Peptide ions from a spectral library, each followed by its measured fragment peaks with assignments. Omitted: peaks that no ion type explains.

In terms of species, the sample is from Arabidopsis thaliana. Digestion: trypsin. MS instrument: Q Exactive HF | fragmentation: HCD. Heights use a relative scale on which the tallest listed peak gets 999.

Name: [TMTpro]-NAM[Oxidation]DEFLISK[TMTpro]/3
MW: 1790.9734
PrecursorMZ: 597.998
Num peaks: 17
102.056 304 immonium E
104.053 134 immonium M
120.081 931 immonium F
305.214 274 intact tag
419.258 213 b1
451.320 764 y1
462.300 50 a2
490.295 448 b2
538.352 999 y2
573.332 67 b3-CH4SO
637.330 288 b3
651.437 360 y3
688.358 161 b4-CH4SO
752.357 256 b4
764.520 58 y4
817.402 183 b5-CH4SO
881.399 440 b5
Probability: 0.99

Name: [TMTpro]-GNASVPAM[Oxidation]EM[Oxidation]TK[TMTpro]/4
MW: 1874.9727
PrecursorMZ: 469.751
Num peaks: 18
102.056 113 immonium E
305.215 583 intact tag
316.133 210 internal-PAM[Oxidation]
362.236 308 b1
445.176 98 internal-PAM[Oxidation]E
448.284 109 a2
451.320 999 y1
476.279 713 b2
519.321 156 a3
534.359 79 y2-H2O
547.317 453 b3
552.368 448 y2
606.353 118 a4
616.338 616 b4-H2O
634.348 436 b4
635.406 160 y3-CH4SO
699.403 74 y3
764.451 99 y4-CH4SO
Probability: 0.99

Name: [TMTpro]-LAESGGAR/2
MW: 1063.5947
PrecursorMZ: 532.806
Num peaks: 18
102.055 49 immonium E
112.087 196 immonium R-NH3
157.109 57 y1-H2O
158.093 295 y1-NH3
175.119 999 y1
229.130 55 y2-NH3
286.151 58 y3-NH3
305.214 133 intact tag
343.173 50 y4-NH3
360.199 54 y4
390.303 45 a1
418.298 101 b1
430.202 43 y5-NH3
447.231 266 y5
489.336 88 b2
618.379 81 b3
647.311 92 y7
819.454 70 b6
Probability: 0.99

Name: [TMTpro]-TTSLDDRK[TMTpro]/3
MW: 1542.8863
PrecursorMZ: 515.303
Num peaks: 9
112.087 73 immonium R-NH3
304.214 199 y2^2
305.214 657 intact tag
361.728 405 y3^2
406.263 126 b1
451.321 999 y1
576.332 126 b3-H2O
594.343 163 b3
822.453 175 b5
Probability: 0.95

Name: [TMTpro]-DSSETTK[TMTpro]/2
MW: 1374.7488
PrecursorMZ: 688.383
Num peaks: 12
305.214 237 intact tag
420.242 999 b1
451.319 613 y1
507.273 263 b2
552.367 448 y2
594.305 204 b3
653.417 581 y3
723.351 654 b4
782.460 201 y4
824.400 357 b5
925.453 175 b6
956.535 421 y6
Probability: 0.99

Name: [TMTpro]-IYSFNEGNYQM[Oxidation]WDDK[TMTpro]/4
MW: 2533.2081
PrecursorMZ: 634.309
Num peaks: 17
101.071 37 immonium Q
102.055 330 immonium E
104.053 144 immonium M
120.081 518 immonium F
136.076 408 immonium Y
159.091 135 immonium W
305.214 288 intact tag
390.303 60 a1
418.298 200 b1
451.319 999 y1
566.346 159 y2
581.361 129 b2
650.383 98 b3-H2O
668.394 146 b3
681.372 105 y3
815.460 40 b4
867.453 55 y4
Probability: 0.99